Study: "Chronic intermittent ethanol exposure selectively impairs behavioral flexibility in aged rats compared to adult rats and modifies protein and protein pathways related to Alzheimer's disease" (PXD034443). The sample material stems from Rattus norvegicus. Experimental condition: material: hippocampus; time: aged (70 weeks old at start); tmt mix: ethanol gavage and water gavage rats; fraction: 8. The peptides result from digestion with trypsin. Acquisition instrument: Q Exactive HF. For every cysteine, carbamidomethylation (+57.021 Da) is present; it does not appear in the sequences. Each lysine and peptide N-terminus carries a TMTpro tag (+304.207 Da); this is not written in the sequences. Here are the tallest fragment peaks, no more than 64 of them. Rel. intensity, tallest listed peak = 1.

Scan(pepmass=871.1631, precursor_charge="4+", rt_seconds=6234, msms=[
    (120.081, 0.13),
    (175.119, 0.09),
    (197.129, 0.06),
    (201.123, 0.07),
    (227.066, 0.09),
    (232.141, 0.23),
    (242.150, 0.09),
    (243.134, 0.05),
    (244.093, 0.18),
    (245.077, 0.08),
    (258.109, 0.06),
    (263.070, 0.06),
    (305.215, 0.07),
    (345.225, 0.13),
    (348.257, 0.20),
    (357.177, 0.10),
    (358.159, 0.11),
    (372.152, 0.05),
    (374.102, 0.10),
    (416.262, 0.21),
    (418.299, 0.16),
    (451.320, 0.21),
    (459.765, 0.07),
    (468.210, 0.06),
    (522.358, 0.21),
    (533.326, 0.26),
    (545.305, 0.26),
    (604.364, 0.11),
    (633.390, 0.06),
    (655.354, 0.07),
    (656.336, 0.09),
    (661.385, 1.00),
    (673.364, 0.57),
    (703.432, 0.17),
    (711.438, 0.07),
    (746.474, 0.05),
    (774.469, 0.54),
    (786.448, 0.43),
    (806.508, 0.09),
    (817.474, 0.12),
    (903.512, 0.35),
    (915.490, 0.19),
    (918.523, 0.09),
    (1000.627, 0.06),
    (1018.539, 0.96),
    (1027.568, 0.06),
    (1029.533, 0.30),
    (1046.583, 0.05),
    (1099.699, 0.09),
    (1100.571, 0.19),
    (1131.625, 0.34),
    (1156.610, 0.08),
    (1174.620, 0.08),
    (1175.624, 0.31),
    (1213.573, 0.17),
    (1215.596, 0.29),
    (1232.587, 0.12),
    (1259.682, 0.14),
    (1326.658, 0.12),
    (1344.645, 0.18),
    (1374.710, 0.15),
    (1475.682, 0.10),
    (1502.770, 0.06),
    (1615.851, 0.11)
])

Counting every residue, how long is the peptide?
Residue count: 27.

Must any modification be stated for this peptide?
Yes, list oxidation on M14.

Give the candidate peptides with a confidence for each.
* IDQIEDLQDQLEDM[Oxidation]MEDANEIQEALGR (probable)
* IDQIEDLQDQLEDMM[Oxidation]EDANEIQEALGR (outside chance)
The peaks do not settle the modification site.

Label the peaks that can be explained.
b3 661.39; b6 1018.54; y6 673.36; b4 774.47; y7 786.45; b5 903.51; b7 1131.63; y9 1029.53; y11 1215.60; y5 545.31; b2 533.33; y2 232.14; y4 416.26; y8 915.49; y10 1100.57; DQ internal 244.09; y12 1344.65; b1 418.30; b9 1374.71; b8 1259.68; y3 345.23; IED internal 358.16; b11 1615.85; y13 1475.68; DQI internal 357.18; ED-H2O internal 227.07; y6-NH3 656.34; QI internal 242.15; y1 175.12; ED internal 245.08; y6-H2O 655.35; cleaved tag 305.22; QE internal 258.11; DM[Oxidation] internal 263.07; b10 1502.77; a3 633.39; a4 746.47; IE internal 243.13; QDQ internal 372.15

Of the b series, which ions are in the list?
b1, b2, b3, b4, b5, b6, b7, b8, b9, b10 and b11.

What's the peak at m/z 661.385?
The peak at m/z 661.385 belongs to b3, i.e. the first 3 residues (IDQ), charge 1+.

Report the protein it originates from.
Charged multivesicular body protein 5 (Chmp5, Q4QQV8), residues 125 to 151.

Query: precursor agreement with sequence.
Calculated m/z 871.1622 implies an error of +1.0 ppm.